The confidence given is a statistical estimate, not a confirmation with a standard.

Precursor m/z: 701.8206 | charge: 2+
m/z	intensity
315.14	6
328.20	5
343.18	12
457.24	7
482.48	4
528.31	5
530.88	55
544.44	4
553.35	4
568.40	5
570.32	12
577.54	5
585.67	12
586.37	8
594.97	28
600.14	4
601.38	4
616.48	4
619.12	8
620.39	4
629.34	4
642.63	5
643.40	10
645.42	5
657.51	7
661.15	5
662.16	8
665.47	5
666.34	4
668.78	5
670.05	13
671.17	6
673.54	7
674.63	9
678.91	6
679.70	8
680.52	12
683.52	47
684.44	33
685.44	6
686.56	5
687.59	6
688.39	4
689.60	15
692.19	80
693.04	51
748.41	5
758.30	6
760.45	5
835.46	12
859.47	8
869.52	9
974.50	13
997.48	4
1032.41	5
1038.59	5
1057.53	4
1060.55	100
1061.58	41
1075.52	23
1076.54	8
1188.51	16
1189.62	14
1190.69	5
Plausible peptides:
1) TLLTDTDN(+0.98)YAM(+15.99)K, probability 0.98
Calculated monoisotopic mass: 1401.6334 Da | Share of listed intensity explained: 19% | Cleavages seen: 8 of 11 | Residues whose order the peaks leave open: T1-L2, A10-K12
Fragment matches:
  528.31 y4
  643.40 y5
  758.30 y6
  859.47 y7
  974.50 y8
  1075.52 y9
  1188.51 y10
  594.97 y10++
  328.20 b3
  544.44 b5
  645.42 b6
  760.45 b7
  1038.59 b9
  1057.53 y9-H2O
  1076.54 y9 isotope
  1189.62 y10 isotope

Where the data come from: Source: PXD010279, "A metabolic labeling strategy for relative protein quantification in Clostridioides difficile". The biological material was derived from Clostridioides difficile 630. The sample: strain: 630Δerm; material: cells; extract: cytosolic protein fraction; medium: brain heart infusion (BHI) complex medium; time: late exponential phase; internal standard: 15N-labelled cells grown on 15N-CDCM. Digestion enzyme: trypsin. Mass spectrometer LTQ Orbitrap Velos, fragmentation CID. Low-resolution MS/MS; allow 0.5 m/z on fragment masses.